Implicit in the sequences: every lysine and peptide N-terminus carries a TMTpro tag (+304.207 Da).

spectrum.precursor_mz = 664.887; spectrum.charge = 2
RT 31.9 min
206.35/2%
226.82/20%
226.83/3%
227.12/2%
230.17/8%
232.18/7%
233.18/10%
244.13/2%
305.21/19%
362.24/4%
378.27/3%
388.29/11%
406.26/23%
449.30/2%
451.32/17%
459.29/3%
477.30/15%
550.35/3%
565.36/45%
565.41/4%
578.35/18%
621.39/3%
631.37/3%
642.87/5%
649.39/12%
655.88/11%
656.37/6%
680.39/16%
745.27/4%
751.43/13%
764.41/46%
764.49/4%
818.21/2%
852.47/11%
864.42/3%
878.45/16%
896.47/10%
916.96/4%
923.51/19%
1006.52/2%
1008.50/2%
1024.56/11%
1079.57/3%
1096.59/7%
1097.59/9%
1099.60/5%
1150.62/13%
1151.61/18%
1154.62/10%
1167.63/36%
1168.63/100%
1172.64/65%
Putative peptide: TATADNK 99%
Modifications: only the fixed ones
Theoretical neutral mass: 1327.7593 Da
Bonds covered: 6 of 6
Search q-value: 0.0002
Observed mass: 1327.759 Da
Labelled peaks:
mz,ion
244.13,int ATA
305.21,tag ion
378.27,a1
406.26,b1
449.30,a2
451.32,y1
459.29,b2-H2O
477.30,b2
550.35,a3
565.36,y2
578.35,b3
621.39,a4
631.37,b4-H2O
649.39,b4
655.88,parent-H2O^2
656.37,parent-NH3^2
680.39,y3
751.43,y4
764.41,b5
852.47,y5
878.45,b6
923.51,y6

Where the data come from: Digested with trypsin. Spectra from Orbitrap Fusion Lumos.